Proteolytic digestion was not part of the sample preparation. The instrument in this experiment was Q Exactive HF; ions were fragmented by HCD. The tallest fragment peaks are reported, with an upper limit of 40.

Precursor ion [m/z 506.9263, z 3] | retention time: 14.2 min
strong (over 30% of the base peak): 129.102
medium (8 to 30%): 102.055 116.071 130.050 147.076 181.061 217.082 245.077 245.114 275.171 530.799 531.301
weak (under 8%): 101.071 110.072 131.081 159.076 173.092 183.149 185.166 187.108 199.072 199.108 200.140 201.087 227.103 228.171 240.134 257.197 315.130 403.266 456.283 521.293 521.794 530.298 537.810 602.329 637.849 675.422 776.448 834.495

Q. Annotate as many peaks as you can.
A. {"101.071": "immonium Q", "102.055": "immonium E", "130.050": "y1-NH3", "147.076": "y1", "217.082": "a2", "245.077": "b2", "275.171": "y2", "315.130": "int. AEN", "403.266": "y3", "537.810": "y10(2+)", "602.329": "y11(2+)", "637.849": "y12(2+)", "776.448": "y7"}

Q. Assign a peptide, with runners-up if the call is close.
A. DEAENLAMKGGKKQ
Conf.: 0.99
Close rivals: nothing close

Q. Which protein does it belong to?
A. Fast skeletal muscle myosin heavy chain isoform 2 (G0YU49), residues 1801 to 1814 (other genes whose proteins hold it: 3).

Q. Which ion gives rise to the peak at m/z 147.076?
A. What appears at m/z 147.076 is y1, namely the last residue (Q), charge 1+.

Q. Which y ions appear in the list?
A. y1, y2, y3, y7, y10, y11 and y12.

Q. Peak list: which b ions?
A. b2.